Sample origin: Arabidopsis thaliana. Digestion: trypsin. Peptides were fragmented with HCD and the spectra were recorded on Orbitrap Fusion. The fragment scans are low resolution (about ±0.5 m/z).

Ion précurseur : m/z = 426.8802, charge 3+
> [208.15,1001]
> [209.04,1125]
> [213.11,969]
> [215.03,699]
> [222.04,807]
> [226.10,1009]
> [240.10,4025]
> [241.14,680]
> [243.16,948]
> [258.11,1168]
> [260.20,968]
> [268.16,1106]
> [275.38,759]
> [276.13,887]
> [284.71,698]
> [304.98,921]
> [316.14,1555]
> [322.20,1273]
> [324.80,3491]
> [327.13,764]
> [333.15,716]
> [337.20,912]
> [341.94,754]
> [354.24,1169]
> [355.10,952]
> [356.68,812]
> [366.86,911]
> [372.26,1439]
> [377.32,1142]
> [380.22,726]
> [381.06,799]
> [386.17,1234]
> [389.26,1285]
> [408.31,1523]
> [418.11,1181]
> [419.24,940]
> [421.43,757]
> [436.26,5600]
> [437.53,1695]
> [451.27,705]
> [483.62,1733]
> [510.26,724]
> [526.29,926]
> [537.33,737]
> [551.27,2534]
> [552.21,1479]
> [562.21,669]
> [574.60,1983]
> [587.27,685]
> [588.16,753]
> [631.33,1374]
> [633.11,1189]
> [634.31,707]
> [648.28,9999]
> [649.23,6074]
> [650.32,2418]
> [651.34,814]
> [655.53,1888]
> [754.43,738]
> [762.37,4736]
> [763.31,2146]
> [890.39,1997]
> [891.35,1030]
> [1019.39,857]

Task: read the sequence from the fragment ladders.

Taking the precursor at m/z 426.8802 with its charge of 3+, we get a neutral mass of 1277.619 Da.

y-ion series, C-terminus onward, starting at 19.018 (water plus a proton):
y2 322.20: +303.18 = a gap that may be F + R, or M(+15.99) + R (this step gives no order)
y3 436.26: +114.06 = N
y4 551.27: +115.01 = D
y5 648.28: +97.01 = P
y6 762.37: +114.09 = N
y7 890.39: +128.02 = K/Q
y8 1019.39: +129.00 = E
Mass difference, last y ion to MH+: 259.24 = a gap that may be C + R, or K/Q + M (this step gives no order)

b ladder (N-terminus first), start = proton (1.007):
b2 260.20: +259.19 = a gap that may be C + R, or K/Q + M (this step gives no order)
b3 389.26: +129.06 = E
b5 631.33: +242.07 = a gap that may be E + L/I, or K/Q + N (this step gives no order)

Partial sequence: <259.19>E(K/Q)NPDN<303.18>.

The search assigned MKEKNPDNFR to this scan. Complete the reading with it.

- MK: calculated 259.135, observed 259.19
- FR: calculated 303.170, observed 303.18
Whole peptide: calculated 1277.619 Da, measured 1277.619.

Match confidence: almost certain
Ion assignments:
y2: 322.20
y3: 436.26
y4: 551.27
y5: 648.28
y5++: 324.80
y6: 762.37
y7: 890.39
y8: 1019.39
y8++: 510.26
y9++: 574.60
b2: 260.20
b3: 389.26
b5: 631.33
b2-NH3: 243.16
y6 13C: 763.31
y7 13C: 891.35